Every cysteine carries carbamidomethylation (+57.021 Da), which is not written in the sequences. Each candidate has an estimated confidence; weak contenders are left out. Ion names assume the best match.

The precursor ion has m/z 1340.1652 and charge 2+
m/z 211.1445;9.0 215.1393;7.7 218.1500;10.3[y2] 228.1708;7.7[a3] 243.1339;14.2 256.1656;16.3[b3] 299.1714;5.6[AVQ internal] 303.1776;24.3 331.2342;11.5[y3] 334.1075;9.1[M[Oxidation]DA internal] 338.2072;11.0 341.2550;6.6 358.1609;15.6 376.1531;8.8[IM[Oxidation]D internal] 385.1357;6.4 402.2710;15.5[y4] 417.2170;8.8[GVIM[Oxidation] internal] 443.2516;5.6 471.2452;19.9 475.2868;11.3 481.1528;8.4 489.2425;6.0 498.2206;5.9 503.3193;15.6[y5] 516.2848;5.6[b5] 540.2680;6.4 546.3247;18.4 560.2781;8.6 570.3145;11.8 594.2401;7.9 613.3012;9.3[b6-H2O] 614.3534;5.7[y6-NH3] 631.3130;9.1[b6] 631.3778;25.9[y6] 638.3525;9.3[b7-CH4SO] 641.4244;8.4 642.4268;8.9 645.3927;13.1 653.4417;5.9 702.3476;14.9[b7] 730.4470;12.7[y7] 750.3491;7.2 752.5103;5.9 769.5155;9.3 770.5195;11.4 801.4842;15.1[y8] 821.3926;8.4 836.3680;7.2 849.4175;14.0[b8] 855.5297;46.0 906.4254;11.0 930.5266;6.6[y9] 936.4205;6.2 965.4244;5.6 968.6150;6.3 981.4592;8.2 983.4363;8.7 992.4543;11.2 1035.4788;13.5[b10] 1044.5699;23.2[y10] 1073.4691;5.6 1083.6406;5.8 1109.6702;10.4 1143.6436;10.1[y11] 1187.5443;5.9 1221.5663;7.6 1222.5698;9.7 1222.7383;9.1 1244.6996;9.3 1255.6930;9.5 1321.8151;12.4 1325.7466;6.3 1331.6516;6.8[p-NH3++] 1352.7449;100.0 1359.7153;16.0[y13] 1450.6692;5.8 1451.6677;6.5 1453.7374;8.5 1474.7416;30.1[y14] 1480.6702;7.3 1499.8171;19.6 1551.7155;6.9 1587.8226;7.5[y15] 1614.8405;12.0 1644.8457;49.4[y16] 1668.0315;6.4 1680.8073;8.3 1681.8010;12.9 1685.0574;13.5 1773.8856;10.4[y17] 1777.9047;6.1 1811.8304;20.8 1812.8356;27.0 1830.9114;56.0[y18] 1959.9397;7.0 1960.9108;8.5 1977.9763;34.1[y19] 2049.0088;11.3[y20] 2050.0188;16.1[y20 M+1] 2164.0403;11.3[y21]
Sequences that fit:
1. VGVIM[Oxidation]DAFGEGLDDTVNEAVQTAIAK - confident
Bond coverage: 20 of 25; Species: Synechocystis sp.; Order not shown by the fragments: V1-V3, I4-M5, D14-T15, A25-K26

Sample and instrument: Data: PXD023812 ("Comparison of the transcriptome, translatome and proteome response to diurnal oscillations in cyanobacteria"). Sampled organism(s): Synechocystis sp. PCC 6803 substr. GT-I. Recorded for this sample: strain: PCC 6803 substrain GT-I; material: cells; medium: BG-11; setting: turbidostat photobioreactor, artificial day-night light regime, 7% CO2. The digest was prepared with trypsin. Spectra were acquired by HCD fragmentation; the instrument was Q Exactive HF.